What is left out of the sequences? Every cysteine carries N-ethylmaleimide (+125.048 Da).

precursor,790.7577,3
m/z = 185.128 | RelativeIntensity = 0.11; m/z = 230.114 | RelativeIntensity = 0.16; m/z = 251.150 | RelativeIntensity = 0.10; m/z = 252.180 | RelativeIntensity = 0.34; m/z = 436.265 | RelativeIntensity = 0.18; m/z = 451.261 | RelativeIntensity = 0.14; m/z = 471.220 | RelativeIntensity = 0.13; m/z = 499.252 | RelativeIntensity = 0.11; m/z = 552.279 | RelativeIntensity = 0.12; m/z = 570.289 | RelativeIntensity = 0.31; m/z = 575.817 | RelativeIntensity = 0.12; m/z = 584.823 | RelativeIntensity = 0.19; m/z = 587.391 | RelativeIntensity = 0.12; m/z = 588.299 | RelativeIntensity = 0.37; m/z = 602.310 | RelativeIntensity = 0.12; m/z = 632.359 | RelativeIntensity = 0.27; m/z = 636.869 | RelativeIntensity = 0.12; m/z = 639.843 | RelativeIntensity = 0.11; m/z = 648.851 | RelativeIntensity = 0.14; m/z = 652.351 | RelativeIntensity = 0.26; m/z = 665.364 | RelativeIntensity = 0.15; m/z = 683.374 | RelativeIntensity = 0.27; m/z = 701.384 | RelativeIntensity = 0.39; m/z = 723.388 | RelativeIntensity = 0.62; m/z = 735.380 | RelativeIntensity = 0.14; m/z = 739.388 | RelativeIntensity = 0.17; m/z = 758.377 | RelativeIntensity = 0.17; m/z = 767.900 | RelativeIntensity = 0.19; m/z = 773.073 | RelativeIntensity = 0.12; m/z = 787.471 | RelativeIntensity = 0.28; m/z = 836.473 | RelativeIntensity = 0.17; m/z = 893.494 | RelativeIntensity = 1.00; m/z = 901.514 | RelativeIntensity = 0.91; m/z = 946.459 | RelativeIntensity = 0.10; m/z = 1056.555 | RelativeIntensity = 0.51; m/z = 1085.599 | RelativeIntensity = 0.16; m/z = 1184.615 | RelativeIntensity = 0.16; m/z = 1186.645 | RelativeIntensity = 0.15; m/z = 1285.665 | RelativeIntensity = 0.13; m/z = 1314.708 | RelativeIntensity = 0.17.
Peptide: R[Label:13C(6)15N(4)]PPLLAENPSTQYGIANASGAPK[Label:13C(6)15N(2)] (99%)
Molecular formula: C91[13C]12H166N24[15N]6O33 | Calculated monoisotopic mass: 2369.2458 Da | Error: +2.3 ppm | Intensity explained: 66% | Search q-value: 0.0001 | Species: Drosophila melanogaster | Observed mass: 2369.251 Da | Residues the ladder does not order: R1-L5, A6-E7, P9-S10, N17-A21, P22-K23
Assigned peaks: 893.494 y10+; 901.514 b8+; 723.388 y8+; 1056.555 y11+; 252.180 y2+; 787.471 b7+; 652.351 y7+; 767.900 b14++; 584.823 b11-H2O++; 739.388 b13++; 1314.708 b12+; 836.473 y9+; 1184.615 y12+; 1085.599 b10+; 230.114 TQ internal; 1186.645 b11+; 648.851 b12-H2O++; 451.261 b8++; 735.380 y15++; 1285.665 y13+; 587.391 b5+; 185.128 LA internal

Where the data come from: The origin of the sample is Drosophila melanogaster. Recorded for this sample: strain: S2R+; material: cells; silac mix: Hakai knockdown (heavy) vs lacZ control knockdown (light), forward. The proteins had been digested by trypsin. Tandem mass spectra were obtained on Q Exactive Plus by means of HCD fragmentation.